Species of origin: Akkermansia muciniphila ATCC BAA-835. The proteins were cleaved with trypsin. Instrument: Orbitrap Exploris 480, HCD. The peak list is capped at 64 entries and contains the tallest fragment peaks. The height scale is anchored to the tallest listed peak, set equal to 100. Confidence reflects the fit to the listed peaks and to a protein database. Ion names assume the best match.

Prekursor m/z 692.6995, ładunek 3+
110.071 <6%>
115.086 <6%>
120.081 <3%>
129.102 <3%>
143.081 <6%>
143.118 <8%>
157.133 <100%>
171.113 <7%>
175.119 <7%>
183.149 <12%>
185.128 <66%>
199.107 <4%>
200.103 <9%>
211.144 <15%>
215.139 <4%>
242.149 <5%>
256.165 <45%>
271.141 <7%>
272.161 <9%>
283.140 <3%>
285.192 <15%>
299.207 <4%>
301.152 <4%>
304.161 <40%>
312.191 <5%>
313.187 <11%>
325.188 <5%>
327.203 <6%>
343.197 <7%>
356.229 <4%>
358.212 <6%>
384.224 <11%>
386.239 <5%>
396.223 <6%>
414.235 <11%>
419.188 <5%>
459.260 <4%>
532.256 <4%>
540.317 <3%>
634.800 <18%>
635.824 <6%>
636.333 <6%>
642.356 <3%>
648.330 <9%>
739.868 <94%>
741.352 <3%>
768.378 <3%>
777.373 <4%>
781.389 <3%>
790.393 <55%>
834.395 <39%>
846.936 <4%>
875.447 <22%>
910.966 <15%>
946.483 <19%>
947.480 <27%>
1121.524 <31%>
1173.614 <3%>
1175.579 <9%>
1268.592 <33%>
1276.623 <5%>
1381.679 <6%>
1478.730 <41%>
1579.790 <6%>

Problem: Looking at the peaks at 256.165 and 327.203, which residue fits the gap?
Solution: They sit 71.038 apart, and that matches alanine (A) (residue mass 71.037).

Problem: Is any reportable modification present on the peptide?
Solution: Yes, record propionamide on C11.

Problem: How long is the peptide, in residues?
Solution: Residue count: 19.

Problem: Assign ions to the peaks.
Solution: y1 +R 175.119, y2 +E 304.161, y3 +D 419.188, y5 +TK 648.330, y6 +E 777.373, y7 +G 834.395, y8 +I 947.480, y9 +C[Propionamide] 1121.524, y10 +F 1268.592, y10 2+ 634.800, y11 +I 1381.679, y12 +P 1478.730, y12 2+ 739.868, y13 +T 1579.790, y13 2+ 790.393, y14 2+ +I 846.936, y15 2+ +G 875.447, y16 2+ +A 910.966, y17 2+ +A 946.483, b2 +AI 185.128, b3 +A 256.165, b4 +A 327.203, b5 +G 384.224, y13-H2O 2+ 781.389, a2 157.133, a4 299.207, a5 356.229, internal-AA-CO 115.086, internal-AA 143.081, internal-GI-CO 143.118, internal-GI 171.113, internal-PI-CO 183.149, internal-TP 199.107, internal-AAG 200.103, internal-PI 211.144, internal-IT 215.139, internal-AGI 242.149, internal-GIT 272.161, internal-ITP 312.191, internal-IAAG 313.187, internal-AGIT 343.197, internal-PIF 358.212, internal-TPIF 459.260, internal-PIFC[Propionamide] 532.256, imm. F 120.081

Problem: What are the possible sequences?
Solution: AIAAGITPIFC[Propionamide]IGETKDER (prob. 90%)

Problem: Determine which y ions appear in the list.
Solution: y1, y2, y3, y5, y6, y7, y8, y9, y10, y11, y12, y13, y14, y15, y16 and y17.

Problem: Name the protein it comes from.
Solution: Triosephosphate isomerase (tpiA, B2UP29), residues 119 to 137.

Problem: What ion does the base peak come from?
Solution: The ion observed at m/z 157.133 is a2. It represents the first 2 residues (AI), charge 1+, minus CO.